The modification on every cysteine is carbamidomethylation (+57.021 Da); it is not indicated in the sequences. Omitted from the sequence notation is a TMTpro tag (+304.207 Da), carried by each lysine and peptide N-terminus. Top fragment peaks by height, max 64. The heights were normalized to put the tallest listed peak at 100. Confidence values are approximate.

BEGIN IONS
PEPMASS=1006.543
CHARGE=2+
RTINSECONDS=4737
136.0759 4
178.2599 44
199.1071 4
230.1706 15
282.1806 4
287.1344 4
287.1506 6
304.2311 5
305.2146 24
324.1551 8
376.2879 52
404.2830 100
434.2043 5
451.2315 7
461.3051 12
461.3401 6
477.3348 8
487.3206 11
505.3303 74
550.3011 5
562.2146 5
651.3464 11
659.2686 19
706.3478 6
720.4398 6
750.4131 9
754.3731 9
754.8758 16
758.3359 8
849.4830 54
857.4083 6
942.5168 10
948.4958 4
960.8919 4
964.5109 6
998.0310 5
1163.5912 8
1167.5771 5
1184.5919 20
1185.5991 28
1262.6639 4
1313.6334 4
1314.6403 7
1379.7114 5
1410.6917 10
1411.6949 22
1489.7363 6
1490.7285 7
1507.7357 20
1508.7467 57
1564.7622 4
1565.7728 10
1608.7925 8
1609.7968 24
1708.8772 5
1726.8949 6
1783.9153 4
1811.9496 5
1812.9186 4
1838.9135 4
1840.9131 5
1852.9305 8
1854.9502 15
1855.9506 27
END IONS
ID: VTPPEGYDVVTVFRE (very strong)
Chemical formula: C86[13C]7H143N19[15N]2O28; Calculated monoisotopic mass: 2011.0587 Da; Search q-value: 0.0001; Taxon: Mus musculus; Neutral mass: 2011.071 Da; Residues the ladder does not order: G6-Y7, F13-E15
Ions assigned:
* 451.2315 = y_3+
* 550.3011 = y_4+
* 651.3464 = y_5+
* 750.4131 = y_6+
* 849.4830 = y_7+
* 964.5109 = y_8+
* 1184.5919 = y_10+
* 1313.6334 = y_11+
* 1410.6917 = y_12+
* 1507.7357 = y_13+
* 754.3731 = y_13++
* 1608.7925 = y_14+
* 404.2830 = b_1+
* 505.3303 = b_2+
* 1163.5912 = b_8+
* 1262.6639 = b_9+
* 287.1344 = y_2-NH3+
* 434.2043 = y_3-NH3+
* 1167.5771 = y_10-NH3+
* 1489.7363 = y_13-H2O+
* 1490.7285 = y_13-NH3+
* 487.3206 = b_2-H2O+
* 376.2879 = a_1+
* 477.3348 = a_2+
* 998.0310 = p-NH3++
* 199.1071 = int(TP)
* 324.1551 = int(PPE)
* 562.2146 = int(PEGYD)
* 659.2686 = int(PPEGYD)
* 136.0759 = Imm-Y
* 305.2146 = intact tag
* 1185.5991 = y_10+ isotope

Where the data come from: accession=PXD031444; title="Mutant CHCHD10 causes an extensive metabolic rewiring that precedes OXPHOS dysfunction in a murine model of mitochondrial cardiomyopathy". organism=Mus musculus. Sample conditions: material: heart. The peptides result from digestion with trypsin. Note that the data were acquired on Orbitrap Fusion Lumos with HCD fragmentation.